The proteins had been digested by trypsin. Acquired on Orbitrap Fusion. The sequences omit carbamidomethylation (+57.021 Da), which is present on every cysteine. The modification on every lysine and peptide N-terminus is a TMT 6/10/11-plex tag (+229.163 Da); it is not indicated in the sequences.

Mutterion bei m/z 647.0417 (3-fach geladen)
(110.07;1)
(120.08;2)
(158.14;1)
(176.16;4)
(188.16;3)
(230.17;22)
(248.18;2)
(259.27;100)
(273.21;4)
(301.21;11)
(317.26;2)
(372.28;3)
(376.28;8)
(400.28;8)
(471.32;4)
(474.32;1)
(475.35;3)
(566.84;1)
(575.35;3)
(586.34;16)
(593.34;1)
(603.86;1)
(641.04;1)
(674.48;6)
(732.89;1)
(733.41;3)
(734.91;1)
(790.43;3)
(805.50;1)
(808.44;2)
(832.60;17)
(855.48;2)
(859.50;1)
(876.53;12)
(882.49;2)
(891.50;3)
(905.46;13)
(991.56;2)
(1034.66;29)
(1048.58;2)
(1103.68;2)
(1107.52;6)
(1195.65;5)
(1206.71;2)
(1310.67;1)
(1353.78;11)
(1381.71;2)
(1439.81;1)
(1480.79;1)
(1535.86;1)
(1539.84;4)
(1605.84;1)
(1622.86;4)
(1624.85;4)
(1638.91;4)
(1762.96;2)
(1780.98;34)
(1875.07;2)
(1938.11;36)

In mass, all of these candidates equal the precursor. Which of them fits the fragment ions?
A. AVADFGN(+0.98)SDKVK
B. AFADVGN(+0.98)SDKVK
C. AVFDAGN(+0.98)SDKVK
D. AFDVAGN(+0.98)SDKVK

Best fit: A

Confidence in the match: 0.99
What each peak is: {"376.28": "y1+", "475.35": "y2+", "832.60": "y3+", "474.32": "y4++", "1034.66": "y5+", "575.35": "y6++", "1206.71": "y7+", "603.86": "y7++", "1353.78": "y8+", "734.91": "y9++", "1539.84": "y10+", "1638.91": "y11+", "301.21": "b1+", "400.28": "b2+", "471.32": "b3+", "586.34": "b4+", "733.41": "b5+", "790.43": "b6+", "905.46": "b7+", "1107.52": "b9+", "732.89": "b10++", "566.84": "y6-NH3++", "273.21": "a1+", "372.28": "a2+", "641.04": "p-H2O+++", "120.08": "Imm-F", "230.17": "intact tag"}